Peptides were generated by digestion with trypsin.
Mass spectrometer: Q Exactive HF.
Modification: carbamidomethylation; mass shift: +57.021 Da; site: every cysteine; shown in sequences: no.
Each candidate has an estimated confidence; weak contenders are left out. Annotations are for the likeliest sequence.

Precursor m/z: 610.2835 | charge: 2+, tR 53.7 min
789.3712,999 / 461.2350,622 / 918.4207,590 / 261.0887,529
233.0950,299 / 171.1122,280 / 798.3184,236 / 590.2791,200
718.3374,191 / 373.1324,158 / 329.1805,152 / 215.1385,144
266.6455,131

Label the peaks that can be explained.
171.1122 -> b_2, 233.0950 -> internal ME-CO, 261.0887 -> internal ME, 329.1805 -> y_3-NH3, 373.1324 -> internal QED, 461.2350 -> y_4, 590.2791 -> y_5, 718.3374 -> y_6, 789.3712 -> y_7, 918.4207 -> y_8

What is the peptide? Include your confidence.
GLMEAQEDQAK
Estimated probability: 99%

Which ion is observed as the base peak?
For m/z 789.3712, the assignment is y_7: the last 7 residues (AQEDQAK), charge 1+.

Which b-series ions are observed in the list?
b2.